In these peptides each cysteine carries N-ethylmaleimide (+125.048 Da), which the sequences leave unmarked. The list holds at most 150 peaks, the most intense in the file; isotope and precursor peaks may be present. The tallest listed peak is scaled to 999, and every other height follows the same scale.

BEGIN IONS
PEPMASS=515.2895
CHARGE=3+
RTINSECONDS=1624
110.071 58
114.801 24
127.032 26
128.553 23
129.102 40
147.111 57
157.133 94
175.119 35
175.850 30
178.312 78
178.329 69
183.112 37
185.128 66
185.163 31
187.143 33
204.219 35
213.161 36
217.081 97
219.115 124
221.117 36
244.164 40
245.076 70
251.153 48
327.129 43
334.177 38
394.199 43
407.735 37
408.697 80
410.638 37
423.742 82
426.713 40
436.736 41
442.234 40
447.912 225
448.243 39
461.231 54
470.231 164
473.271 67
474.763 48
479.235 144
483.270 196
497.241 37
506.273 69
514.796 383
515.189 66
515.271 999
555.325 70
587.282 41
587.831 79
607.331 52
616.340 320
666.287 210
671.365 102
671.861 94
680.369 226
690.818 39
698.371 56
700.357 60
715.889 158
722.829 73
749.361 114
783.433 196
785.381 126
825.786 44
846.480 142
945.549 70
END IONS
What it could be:
#1 LAQGGTAVGTGLNTRK, good
Modified residues: none
Elemental formula: C64H114N22O22
Theoretical neutral mass: 1542.8478 Da
Precursor error: -0.7 ppm
Bonds covered: 7 of 15
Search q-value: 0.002
What each peak is:
- y1-H2O, 129.10
- y1, 147.11
- a2, 157.13
- b2, 185.13
- y8²⁺, 423.74
- y9²⁺, 473.27
- y12²⁺, 587.83
- y13-H2O²⁺, 607.33
- y13²⁺, 616.34
- y14-H2O²⁺, 671.37
- y14-H2O²⁺ M+1, 671.86
- y14²⁺, 680.37
- b8, 698.37
- y15²⁺, 715.89
- y8, 846.48
- y9, 945.55

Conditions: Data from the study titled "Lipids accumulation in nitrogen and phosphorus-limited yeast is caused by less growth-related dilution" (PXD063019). The study's record names Yarrowia lipolytica and Rhodotorula toruloides. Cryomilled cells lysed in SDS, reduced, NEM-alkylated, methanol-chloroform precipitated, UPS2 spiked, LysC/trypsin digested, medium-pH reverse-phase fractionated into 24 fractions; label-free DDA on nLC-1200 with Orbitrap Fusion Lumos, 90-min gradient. Conditions of this sample: strain: IFO0880; material: cells; method: label-free data-dependent acquisition, Orbitrap Fusion Lumos. Digested with trypsin. The spectra were recorded with HCD fragmentation.